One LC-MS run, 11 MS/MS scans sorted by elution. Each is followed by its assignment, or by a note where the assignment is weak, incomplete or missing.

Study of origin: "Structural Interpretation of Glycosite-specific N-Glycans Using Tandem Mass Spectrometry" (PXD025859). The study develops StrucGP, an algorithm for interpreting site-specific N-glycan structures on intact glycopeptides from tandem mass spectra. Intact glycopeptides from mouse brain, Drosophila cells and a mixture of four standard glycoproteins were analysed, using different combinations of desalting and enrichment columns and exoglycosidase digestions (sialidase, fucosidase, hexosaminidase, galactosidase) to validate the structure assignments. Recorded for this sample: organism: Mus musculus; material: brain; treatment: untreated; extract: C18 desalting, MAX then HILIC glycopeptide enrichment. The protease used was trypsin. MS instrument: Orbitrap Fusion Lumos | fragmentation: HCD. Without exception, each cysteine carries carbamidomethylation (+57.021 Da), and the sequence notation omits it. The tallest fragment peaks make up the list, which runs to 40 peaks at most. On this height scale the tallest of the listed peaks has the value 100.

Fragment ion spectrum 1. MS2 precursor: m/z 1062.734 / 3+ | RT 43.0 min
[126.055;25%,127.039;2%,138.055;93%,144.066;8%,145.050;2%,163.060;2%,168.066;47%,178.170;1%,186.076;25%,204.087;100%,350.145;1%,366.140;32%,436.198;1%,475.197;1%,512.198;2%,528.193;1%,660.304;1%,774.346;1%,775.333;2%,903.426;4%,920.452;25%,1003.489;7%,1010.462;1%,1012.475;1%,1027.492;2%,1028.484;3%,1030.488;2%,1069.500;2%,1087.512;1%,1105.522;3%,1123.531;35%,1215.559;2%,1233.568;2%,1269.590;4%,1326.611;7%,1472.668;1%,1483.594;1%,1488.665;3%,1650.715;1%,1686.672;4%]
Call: no confident match

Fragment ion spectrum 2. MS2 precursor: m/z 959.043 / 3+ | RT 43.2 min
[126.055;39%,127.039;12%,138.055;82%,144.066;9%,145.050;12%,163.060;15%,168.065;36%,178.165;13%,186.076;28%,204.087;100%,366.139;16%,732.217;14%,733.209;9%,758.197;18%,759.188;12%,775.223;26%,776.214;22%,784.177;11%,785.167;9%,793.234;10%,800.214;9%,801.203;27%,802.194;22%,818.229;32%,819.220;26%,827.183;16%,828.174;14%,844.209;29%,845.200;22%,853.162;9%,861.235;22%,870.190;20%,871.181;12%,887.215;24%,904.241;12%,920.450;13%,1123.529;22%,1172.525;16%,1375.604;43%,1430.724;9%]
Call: unidentified

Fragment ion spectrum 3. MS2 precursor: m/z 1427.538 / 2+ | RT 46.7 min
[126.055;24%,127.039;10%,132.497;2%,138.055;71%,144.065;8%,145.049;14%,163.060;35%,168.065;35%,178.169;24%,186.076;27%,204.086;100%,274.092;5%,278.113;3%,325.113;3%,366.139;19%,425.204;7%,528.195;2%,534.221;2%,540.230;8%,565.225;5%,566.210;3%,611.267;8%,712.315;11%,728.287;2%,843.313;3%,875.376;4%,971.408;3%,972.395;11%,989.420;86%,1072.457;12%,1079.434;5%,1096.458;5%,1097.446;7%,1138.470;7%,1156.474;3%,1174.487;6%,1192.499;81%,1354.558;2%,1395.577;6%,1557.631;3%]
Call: NYTADYDK, glycosylated (about 1865 Da of glycan, composition uncertain) 0.90
Annotated peaks:
ox HexNAc fragment 138.06
ox HexNAc fragment 144.07
ox HexNAc-2H2O 168.07
ox HexNAc-H2O 186.08
ox HexNAc 204.09
b2 278.11
ox HexHexNAc 366.14
y3 425.20
ox Hex2HexNAc 528.20
y4 540.23
b5 565.23
y5 611.27
y6 712.32
b6 728.29
b7 843.31
y7 875.38
Y0 989.42
Y1 1192.50
Y2 1395.58
Y3 1557.63

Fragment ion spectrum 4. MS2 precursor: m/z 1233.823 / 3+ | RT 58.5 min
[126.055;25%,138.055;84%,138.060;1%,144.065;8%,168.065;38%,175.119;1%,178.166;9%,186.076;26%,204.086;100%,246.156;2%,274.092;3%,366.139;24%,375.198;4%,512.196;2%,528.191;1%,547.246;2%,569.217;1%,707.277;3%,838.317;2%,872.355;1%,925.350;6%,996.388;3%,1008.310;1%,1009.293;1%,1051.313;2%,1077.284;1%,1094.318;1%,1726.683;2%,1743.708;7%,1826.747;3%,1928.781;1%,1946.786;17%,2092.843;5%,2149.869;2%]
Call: LTSCATNASMCGDEAR with an N-glycan of about 1956 Da, composition not settled 0.90
Annotated peaks:
ox HexNAc fragment 138.06
ox HexNAc fragment 144.07
ox HexNAc-2H2O 168.07
y1 175.12
ox HexNAc-H2O 186.08
ox HexNAc 204.09
y2 246.16
ox HexHexNAc 366.14
y3 375.20
ox HexHexNAcFuc 512.20
ox Hex2HexNAc 528.19
y5 547.25
y6 707.28
y7 838.32
Y0++ 872.36
y8 925.35
y9 996.39
Y0 1743.71
Y1 1946.79
Y1+Fuc 2092.84
Y2 2149.87

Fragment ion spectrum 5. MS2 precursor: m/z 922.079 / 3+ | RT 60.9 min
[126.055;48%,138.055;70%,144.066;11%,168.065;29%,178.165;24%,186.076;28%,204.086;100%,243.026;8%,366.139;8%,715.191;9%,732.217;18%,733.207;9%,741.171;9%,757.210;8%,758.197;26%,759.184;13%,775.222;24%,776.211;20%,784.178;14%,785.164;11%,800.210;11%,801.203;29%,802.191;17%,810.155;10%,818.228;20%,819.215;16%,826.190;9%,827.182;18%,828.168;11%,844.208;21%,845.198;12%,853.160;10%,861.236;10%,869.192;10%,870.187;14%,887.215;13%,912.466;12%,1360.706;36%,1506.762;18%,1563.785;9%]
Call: no peptide assigned

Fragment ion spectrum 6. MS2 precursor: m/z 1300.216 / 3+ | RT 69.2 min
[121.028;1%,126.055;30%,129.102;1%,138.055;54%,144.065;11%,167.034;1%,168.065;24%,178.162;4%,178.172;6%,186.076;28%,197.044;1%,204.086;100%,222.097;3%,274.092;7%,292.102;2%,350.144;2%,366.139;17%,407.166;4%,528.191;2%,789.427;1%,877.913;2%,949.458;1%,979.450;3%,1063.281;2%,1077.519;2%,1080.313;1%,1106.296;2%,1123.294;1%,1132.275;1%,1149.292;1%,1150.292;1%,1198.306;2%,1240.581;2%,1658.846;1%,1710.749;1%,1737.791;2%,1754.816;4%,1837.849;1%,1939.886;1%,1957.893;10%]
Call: GN(HexNAc6Hex3Fuc1NeuAc1)ITEYQCHQYITK selected as M+2 0.90
Calculated mass: 3895.5974 Da
Explained intensity: 79%
Backbone bonds with an ion: 4 of 13
Annotated peaks:
y1-H2O 129.10
ox HexNAc fragment 138.06
ox HexNAc fragment 144.07
ox HexNAc-2H2O 168.07
ox HexNAc-H2O 186.08
ox HexNAc 204.09
ox NeuAc-H2O 274.09
ox NeuAc 292.10
ox HexHexNAc 366.14
ox Hex2HexNAc 528.19
y6 789.43
Y0++ 877.91
y7 949.46
Y1++ 979.45
y8 1077.52
y9 1240.58
Y0 1754.82
Y1 1957.89

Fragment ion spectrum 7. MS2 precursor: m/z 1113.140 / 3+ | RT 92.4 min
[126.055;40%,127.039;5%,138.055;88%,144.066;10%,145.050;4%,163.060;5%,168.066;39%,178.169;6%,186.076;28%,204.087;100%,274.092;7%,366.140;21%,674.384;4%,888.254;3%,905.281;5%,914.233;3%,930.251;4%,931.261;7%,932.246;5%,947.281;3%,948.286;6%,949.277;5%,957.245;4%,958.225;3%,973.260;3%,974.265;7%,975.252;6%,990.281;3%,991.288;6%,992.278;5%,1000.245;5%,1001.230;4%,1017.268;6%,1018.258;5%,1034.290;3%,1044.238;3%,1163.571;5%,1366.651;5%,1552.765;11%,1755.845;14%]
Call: no confident match

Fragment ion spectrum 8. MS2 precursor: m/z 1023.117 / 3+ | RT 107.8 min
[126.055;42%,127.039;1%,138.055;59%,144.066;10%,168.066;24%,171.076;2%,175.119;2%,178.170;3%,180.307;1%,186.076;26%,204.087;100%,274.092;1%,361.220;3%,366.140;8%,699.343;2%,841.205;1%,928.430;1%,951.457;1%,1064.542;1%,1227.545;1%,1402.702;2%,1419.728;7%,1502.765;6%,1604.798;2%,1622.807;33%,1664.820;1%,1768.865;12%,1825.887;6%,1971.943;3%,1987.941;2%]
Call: unidentified

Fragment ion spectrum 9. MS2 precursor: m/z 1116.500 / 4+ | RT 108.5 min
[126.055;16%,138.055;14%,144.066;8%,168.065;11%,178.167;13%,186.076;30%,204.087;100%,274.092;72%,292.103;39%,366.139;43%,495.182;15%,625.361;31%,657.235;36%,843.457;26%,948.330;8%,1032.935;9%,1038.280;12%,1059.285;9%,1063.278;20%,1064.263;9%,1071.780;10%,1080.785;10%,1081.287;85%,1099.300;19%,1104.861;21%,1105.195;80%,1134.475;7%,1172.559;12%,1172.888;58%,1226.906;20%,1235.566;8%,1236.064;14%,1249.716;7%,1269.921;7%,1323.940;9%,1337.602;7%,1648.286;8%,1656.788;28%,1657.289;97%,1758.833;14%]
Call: unknown

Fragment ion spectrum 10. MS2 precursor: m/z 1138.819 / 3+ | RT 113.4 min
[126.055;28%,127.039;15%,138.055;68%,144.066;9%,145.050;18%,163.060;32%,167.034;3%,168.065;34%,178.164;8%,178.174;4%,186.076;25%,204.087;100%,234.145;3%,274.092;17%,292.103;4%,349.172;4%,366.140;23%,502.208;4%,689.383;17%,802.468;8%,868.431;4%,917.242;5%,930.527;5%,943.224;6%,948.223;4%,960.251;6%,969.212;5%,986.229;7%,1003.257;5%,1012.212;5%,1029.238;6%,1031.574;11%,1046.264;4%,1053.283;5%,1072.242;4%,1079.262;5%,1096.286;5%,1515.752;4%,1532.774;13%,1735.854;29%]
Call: NCNLTQIGGLIDSK, glycosylated (about 1882 Da of glycan, composition uncertain) 0.90
Annotated peaks:
ox HexNAc fragment 138.06
ox HexNAc fragment 144.07
ox HexNAc-2H2O 168.07
ox HexNAc-H2O 186.08
ox HexNAc 204.09
y2 234.15
ox NeuAc-H2O 274.09
ox NeuAc 292.10
y3 349.17
ox HexHexNAc 366.14
b4 502.21
y7 689.38
y8 802.47
Y1++ 868.43
y9 930.53
y10 1031.57
Y0 1532.77
Y1 1735.85

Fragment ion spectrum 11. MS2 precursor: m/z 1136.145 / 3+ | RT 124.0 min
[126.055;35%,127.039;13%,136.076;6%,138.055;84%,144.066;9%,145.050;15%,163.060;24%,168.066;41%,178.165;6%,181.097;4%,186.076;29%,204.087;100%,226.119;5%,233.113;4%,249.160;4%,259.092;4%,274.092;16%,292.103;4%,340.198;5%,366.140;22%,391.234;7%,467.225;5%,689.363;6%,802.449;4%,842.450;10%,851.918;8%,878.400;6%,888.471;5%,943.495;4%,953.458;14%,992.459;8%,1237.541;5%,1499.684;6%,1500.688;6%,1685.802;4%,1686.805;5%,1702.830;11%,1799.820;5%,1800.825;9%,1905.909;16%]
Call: unidentified